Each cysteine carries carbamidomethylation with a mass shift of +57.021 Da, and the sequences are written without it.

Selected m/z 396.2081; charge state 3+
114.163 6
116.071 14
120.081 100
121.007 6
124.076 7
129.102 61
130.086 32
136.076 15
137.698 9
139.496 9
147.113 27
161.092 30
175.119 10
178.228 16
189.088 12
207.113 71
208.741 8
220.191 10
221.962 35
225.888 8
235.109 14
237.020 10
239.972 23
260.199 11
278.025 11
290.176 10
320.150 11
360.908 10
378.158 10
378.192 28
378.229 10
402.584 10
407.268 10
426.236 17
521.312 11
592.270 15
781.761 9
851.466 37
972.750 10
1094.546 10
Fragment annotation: 147.11 [y1 +K], 260.20 [y2 +L], 407.27 [y3 +F], 521.31 [y4 +N], 851.47 [y7 +SDK], 426.24 [y7^2], 189.09 [b2 +TS], 129.10 [y1-H2O], 130.09 [y1-NH3], 161.09 [a2], 120.08 [F immonium]
Best candidate: TSFSDKNFLK
How sure: secure, 99%
Mods: none | Elemental formula: C54H83N13O17 | Theoretical neutral mass: 1185.6030 Da | Precursor error: -0.4 ppm | Bonds covered: 6 of 9 | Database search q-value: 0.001 | From protein: Dynein heavy chain, putative (PBANKA_0214000, A0A509ADV1) | Order taken from the database: T1-S2, S4-K6

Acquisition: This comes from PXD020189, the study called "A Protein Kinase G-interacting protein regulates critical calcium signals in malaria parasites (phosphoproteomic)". The sample derives from Plasmodium berghei ANKA. Experimental condition: strain: ANKA. Digestion: trypsin. Measurements were performed with Orbitrap Fusion Lumos as the instrument.